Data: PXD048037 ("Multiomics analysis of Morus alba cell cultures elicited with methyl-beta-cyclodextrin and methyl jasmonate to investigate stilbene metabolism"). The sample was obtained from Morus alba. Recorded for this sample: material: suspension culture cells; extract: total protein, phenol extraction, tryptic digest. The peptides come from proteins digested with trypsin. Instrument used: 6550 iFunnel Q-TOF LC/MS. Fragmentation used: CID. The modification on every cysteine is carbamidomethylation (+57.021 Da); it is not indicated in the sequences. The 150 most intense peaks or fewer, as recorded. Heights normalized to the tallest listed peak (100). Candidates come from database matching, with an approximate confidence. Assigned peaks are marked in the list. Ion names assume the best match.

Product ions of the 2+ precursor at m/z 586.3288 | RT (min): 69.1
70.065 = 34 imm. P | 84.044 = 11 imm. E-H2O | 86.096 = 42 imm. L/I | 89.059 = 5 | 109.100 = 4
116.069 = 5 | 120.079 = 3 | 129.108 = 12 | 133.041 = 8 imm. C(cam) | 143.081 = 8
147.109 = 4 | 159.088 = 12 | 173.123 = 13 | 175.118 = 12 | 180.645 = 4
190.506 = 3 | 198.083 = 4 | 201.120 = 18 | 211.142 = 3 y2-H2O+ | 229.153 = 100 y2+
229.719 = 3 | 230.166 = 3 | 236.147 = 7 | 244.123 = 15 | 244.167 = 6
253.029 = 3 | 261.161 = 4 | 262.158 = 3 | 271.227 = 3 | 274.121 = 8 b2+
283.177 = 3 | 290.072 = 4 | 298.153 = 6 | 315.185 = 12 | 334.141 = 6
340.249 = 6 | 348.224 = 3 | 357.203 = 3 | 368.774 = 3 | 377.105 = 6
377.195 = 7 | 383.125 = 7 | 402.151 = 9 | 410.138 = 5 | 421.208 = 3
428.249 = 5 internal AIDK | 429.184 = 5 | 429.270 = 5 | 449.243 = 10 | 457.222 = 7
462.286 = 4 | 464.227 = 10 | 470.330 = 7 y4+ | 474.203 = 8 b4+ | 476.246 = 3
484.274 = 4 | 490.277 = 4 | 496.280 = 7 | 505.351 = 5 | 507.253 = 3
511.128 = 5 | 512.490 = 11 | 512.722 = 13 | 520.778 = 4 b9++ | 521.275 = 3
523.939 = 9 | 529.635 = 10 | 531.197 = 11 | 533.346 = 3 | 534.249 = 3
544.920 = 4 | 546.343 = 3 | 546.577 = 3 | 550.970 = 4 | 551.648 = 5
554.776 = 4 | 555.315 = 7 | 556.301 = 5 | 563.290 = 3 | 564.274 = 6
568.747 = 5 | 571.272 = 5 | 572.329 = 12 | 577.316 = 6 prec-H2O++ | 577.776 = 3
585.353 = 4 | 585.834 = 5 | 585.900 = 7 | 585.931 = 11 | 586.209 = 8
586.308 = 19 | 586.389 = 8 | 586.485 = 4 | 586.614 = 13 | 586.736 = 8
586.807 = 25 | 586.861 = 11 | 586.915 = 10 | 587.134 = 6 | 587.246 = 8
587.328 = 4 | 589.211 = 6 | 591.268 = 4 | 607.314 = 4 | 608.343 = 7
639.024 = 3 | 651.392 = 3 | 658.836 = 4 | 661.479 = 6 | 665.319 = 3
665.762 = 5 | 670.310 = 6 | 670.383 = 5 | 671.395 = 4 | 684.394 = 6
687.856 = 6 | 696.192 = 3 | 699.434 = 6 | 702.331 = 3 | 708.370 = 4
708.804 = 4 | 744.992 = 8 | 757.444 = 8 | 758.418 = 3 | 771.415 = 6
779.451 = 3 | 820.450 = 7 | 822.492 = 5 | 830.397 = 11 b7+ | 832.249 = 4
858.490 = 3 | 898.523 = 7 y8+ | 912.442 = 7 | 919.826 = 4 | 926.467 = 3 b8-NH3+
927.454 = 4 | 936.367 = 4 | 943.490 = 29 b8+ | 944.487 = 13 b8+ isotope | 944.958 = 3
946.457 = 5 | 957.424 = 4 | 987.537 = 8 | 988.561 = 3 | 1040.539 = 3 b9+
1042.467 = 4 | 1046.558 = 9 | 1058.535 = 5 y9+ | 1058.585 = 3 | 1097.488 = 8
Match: ICEAIDKIPL, 90%
Calculated mass: 1170.6318 Da
Mass error: +9.6 ppm
Explained intensity: 28%
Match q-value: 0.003
Measured neutral mass: 1170.643 Da
Residues whose order the peaks leave open: E3-A4, I5-D6